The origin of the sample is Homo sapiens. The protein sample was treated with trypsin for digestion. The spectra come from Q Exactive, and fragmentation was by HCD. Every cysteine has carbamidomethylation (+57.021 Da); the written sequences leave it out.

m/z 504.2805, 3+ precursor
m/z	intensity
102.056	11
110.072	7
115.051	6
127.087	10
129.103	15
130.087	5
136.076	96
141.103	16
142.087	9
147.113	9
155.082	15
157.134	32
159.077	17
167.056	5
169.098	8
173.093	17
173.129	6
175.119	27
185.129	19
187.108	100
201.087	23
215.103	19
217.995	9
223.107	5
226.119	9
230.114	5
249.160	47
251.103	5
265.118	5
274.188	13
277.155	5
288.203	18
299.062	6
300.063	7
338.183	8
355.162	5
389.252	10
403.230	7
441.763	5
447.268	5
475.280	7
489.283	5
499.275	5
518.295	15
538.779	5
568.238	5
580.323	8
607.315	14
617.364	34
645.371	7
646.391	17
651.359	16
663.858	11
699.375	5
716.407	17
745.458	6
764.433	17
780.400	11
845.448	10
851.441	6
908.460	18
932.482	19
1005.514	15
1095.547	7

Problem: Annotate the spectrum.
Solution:
* 102.056 = imm(E)
* 110.072 = imm(H)
* 129.103 = y1-H2O+
* 130.087 = y1-NH3+
* 147.113 = y1+
* 157.134 = a2+
* 185.129 = b2+
* 389.252 = y2+
* 441.763 = y7++
* 499.275 = y8++
* 607.315 = y10++
* 646.391 = y5+
* 663.858 = y11++
* 699.375 = y12++
* 745.458 = y6+

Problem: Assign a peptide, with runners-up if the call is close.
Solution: LAISEDHVASVK[GG]K, confident

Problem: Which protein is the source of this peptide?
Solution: Echinoderm microtubule-associated protein-like 4 (EML4, Q9HC35), residues 52 to 64.